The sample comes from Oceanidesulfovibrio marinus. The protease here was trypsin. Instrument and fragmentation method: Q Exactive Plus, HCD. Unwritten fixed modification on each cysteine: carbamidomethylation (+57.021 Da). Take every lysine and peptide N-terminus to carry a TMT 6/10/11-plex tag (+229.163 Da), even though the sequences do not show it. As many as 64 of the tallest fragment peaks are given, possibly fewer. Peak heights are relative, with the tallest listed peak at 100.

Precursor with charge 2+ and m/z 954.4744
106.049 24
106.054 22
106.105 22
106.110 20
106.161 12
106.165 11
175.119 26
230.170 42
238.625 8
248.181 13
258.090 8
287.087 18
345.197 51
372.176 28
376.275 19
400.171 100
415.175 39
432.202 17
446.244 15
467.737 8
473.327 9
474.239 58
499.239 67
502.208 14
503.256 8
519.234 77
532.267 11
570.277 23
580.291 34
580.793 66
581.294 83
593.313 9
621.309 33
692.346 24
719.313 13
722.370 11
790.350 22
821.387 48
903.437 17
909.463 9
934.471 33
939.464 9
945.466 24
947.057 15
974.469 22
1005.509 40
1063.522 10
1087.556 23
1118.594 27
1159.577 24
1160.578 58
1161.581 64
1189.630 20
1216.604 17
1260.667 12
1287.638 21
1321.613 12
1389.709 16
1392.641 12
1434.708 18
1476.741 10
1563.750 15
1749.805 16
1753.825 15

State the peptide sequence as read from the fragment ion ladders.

The precursor ion at m/z 954.4744 carries charge 2+, so its neutral mass is 1906.934 Da.

y-ion ladder, read starting at the C-terminus, from H2O plus a proton (19.018):
y1 175.119: +156.101 = R
y3 432.202: +257.083 = perhaps C(+57.02) + P, or E + Q (order unknown)
y4 519.234: +87.032 = S
y6 719.313: +200.079 = perhaps A + E (order unknown)
y7 790.350: +71.037 = A
y8 903.437: +113.087 = L/I
y9 974.469: +71.032 = A
y10 1087.556: +113.087 = L/I
y11 1216.604: +129.048 = E
y12 1287.638: +71.034 = A
y13 1434.708: +147.070 = F
y14 1563.750: +129.042 = E
Going from the last y ion to the whole peptide (MH+): 344.19 = D with the terminal +229.16

b series read N-terminus first; origin at a proton (1.007):
b1 345.197: +344.190 = D with the terminal +229.16
b2 474.239: +129.042 = E
b3 621.309: +147.070 = F
b4 692.346: +71.037 = A
b5 821.387: +129.041 = E
b6 934.471: +113.084 = L/I
b7 1005.509: +71.038 = A
b8 1118.594: +113.085 = L/I
b9 1189.630: +71.036 = A
b10 1260.667: +71.037 = A
b11 1389.709: +129.042 = E
b12 1476.741: +87.032 = S
Last b ion to whole peptide (MH+, less water): 413.19 = an unassigned stretch

Partial sequence: DEFAELALAAES<257.083>R. Each L may be isoleucine.

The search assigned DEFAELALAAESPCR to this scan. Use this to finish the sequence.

257.083 Da is PC[+57.0215], whose residues add up to 257.083.
Calculated mass 1906.930 Da; observed 1906.934 Da.

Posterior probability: 99%
Fragment ions: 175.12 is y1; 432.20 is y3; 519.23 is y4; 719.31 is y6; 790.35 is y7; 903.44 is y8; 974.47 is y9; 1087.56 is y10; 1216.60 is y11; 1287.64 is y12; 1434.71 is y13; 1563.75 is y14; 345.20 is b1; 474.24 is b2; 621.31 is b3; 692.35 is b4; 821.39 is b5; 934.47 is b6; 1005.51 is b7; 1118.59 is b8; 1189.63 is b9; 1260.67 is b10; 1389.71 is b11; 1476.74 is b12; 415.18 is y3-NH3; 502.21 is y4-NH3; 446.24 is a2; 593.31 is a3; 945.47 is precursor-H2O^2; 258.09 is internal-PC; 230.17 is intact tag